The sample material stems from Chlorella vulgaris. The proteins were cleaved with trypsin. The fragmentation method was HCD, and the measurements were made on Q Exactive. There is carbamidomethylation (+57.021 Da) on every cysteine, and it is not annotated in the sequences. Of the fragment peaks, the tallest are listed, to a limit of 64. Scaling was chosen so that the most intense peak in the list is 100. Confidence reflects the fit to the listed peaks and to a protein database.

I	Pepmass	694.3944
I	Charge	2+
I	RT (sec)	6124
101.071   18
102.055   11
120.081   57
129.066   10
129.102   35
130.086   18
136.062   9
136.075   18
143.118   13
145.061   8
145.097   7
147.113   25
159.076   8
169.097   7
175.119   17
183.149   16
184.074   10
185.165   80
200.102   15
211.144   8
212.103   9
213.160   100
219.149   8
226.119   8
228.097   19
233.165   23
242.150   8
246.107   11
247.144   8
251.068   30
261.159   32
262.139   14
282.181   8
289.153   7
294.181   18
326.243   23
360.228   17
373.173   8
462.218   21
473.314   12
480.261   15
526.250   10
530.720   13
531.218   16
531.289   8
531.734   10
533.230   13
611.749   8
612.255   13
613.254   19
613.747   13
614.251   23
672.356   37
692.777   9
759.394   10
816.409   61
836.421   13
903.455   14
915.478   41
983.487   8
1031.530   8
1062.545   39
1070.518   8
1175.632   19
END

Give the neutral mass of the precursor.
1386.774 Da. Working: subtract the proton mass 1.00728 from the m/z, then multiply by 2.

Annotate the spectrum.
102.06 is Imm-E; 120.08 is Imm-F; 129.10 is y1-H2O; 130.09 is y1-NH3; 145.06 is int. GS; 147.11 is y1; 183.15 is int. PI-CO; 185.17 is a2; 211.14 is int. PI; 213.16 is b2; 219.15 is int. FV-CO; 233.17 is int. IF-CO; 247.14 is int. FV; 261.16 is int. IF; 262.14 is y2; 282.18 is int. PIA; 326.24 is b3; 360.23 is int. VIF; 373.17 is y3-H2O; 462.22 is y4; 473.31 is b4; 526.25 is int. PIAED; 672.36 is y6; 759.39 is y7; 816.41 is y8; 915.48 is y9; 1062.55 is y10; 1175.63 is y11

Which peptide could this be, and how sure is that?
IVIFVGSPIAEDK
ID confidence: very strong
Other contenders: none found